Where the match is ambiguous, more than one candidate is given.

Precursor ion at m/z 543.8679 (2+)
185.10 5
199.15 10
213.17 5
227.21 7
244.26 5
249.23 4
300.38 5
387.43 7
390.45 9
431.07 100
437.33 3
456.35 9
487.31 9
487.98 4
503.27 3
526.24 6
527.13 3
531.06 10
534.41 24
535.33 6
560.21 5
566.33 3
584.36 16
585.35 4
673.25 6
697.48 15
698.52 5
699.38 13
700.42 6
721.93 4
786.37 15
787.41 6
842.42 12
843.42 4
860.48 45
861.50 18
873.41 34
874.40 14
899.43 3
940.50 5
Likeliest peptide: LIYIKPIVK
Probability: 99%
PTMs: none; Calculated mass: 1085.7213 Da; Bonds covered: 6 of 8; From protein: Saposin (BEMITA_LOCUS640, A0A9N9ZWN8); Organism: Bemisia tabaci; Measured neutral mass: 1085.721 Da
Peak assignments:
185.10 5 unknown
199.15 10 a(2)
213.17 5 unknown
227.21 7 b(2)
244.26 5 unknown
249.23 4 unknown
300.38 5 unknown
387.43 7 unknown
390.45 9 unknown
431.07 100 y(7)^2
437.33 3 unknown
456.35 9 y(4)
487.31 9 y(8)^2
487.98 4 unknown
503.27 3 b(4)
526.24 6 unknown
527.13 3 unknown
531.06 10 unknown
534.41 24 unknown
535.33 6 unknown
560.21 5 unknown
566.33 3 unknown
584.36 16 y(5)
585.35 4 y(5) 13C
673.25 6 unknown
697.48 15 y(6)
698.52 5 y(6) 13C
699.38 13 unknown
700.42 6 unknown
721.93 4 unknown
786.37 15 unknown
787.41 6 unknown
842.42 12 unknown
843.42 4 unknown
860.48 45 y(7)
861.50 18 y(7) 13C
873.41 34 unknown
874.40 14 unknown
899.43 3 unknown
940.50 5 b(8)

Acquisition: Biological source: Bemisia tabaci. Sample details: material: whole adult insects; medium: cotton seedlings. Proteolysis was carried out with trypsin. MS/MS acquired on LTQ Orbitrap Velos. The fragment scans are low resolution (about ±0.5 m/z).